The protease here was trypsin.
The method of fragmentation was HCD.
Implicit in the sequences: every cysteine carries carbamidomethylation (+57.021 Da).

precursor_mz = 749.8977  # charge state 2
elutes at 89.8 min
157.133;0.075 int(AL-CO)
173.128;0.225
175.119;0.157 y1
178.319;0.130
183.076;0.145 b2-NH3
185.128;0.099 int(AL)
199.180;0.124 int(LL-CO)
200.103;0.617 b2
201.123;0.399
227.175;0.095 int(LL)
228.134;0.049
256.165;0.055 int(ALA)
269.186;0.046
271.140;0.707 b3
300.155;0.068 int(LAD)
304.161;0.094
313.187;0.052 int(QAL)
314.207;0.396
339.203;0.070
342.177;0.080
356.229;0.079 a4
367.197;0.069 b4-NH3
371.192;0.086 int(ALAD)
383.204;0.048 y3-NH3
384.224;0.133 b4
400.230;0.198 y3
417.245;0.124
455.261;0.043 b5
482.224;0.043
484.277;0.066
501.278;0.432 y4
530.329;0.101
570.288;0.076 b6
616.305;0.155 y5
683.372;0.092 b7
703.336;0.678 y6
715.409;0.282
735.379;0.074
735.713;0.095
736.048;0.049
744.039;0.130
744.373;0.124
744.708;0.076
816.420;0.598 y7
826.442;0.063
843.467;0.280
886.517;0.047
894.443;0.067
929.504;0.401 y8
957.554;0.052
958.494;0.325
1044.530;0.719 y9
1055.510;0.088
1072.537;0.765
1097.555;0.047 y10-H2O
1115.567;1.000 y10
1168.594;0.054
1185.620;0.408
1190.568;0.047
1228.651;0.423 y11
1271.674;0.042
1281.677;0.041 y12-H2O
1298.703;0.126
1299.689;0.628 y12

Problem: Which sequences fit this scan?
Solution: AQALADLLSDTPQR - 99%
Probably mixed in: SLLLNDQGQLLER/2 at m/z 749.92, with 201.123 -> b2, 304.161 -> y2, 314.207 -> b3, 417.245 -> y3, 530.329 -> y4, 715.409 -> y6, 843.467 -> y7, 958.494 -> y8, 1072.537 -> y9, 1185.620 -> y10, 1298.703 -> y11